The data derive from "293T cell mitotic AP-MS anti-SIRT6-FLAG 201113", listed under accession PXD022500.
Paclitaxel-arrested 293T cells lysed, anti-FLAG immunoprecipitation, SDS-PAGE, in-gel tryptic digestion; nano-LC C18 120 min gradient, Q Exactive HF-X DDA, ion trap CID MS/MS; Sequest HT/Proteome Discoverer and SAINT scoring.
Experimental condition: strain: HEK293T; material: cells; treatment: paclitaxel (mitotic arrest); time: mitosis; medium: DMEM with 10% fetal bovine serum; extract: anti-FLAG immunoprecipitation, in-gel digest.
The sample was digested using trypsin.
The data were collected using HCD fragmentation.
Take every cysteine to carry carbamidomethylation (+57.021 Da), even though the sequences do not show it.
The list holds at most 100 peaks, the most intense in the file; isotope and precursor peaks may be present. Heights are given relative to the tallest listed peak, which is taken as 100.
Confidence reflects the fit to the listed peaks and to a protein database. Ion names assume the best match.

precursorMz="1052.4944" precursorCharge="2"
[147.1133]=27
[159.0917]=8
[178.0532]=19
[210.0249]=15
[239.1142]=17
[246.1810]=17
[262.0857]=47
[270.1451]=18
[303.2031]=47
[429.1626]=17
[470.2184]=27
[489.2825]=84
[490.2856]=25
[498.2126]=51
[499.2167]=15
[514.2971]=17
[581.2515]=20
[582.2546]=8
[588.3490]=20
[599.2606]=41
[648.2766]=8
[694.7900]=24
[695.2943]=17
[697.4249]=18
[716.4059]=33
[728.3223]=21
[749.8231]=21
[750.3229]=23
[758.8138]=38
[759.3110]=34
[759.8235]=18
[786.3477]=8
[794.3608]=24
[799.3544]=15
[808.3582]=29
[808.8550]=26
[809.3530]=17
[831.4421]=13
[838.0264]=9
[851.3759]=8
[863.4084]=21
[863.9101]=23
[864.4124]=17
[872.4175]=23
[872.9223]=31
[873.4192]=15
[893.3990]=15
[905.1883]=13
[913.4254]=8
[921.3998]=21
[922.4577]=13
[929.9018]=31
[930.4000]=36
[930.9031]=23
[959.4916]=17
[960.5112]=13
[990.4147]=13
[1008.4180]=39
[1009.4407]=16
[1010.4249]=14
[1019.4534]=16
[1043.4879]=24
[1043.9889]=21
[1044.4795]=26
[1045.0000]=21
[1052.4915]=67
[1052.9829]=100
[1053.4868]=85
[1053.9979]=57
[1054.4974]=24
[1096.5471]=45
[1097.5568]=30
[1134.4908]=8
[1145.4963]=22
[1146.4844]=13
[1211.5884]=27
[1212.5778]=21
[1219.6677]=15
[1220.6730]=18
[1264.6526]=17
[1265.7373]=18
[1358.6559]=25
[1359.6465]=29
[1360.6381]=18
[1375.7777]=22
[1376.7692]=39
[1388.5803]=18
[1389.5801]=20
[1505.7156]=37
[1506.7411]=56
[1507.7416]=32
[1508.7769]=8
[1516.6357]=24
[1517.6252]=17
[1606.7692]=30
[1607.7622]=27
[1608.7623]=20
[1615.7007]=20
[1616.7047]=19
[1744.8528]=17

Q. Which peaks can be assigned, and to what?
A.
147.1133 y1 +K
246.1810 y2 +V
303.2031 y3 +G
489.2825 y4 +W
588.3490 y5 +V
716.4059 y6 +Q
831.4421 y7 +D
959.4916 y8 +Q
1096.5471 y9 +H
1211.5884 y10 +D
1358.6559 y11 +F
1505.7156 y12 +F
1606.7692 y13 +T
872.4175 y14^2 +H
262.0857 b2 +TC
498.2126 b4 +VH
599.2606 b5 +T
893.3990 b7 +FF
1008.4180 b8 +D
1145.4963 b9 +H
1388.5803 b11 +QD
694.7900 b11^2
1516.6357 b12 +Q
758.8138 b12^2
1615.7007 b13 +V
808.3582 b13^2
929.9018 b15^2 +WG
863.4084 y14-H2O^2
913.4254 y15-NH3^2
581.2515 b5-H2O
728.3223 b6-H2O
990.4147 b8-H2O
749.8231 b12-H2O^2
799.3544 b13-H2O^2
921.3998 b15-NH3^2
470.2184 a4
1043.4879 parent-H2O^2
1052.4915 parent^2
239.1142 internal HT
159.0917 imm. W
490.2856 y4+i
499.2167 b4+i
582.2546 b5-H2O+i
695.2943 b11^2+i
750.3229 b12-H2O^2+i
759.3110 b12^2+i
808.8550 b13^2+i
809.3530 b13^2+2i
863.9101 y14-H2O^2+i
864.4124 y14-H2O^2+2i
872.9223 y14^2+i
873.4192 y14^2+2i
930.4000 b15^2+i
930.9031 b15^2+2i
1043.9889 parent-H2O^2+i
1097.5568 y9+i
1389.5801 b11+i
1607.7622 y13+i
1608.7623 y13+2i
1616.7047 b13+i

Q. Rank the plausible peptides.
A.
- TCVHTFFDHQDQVWGVK (0.99)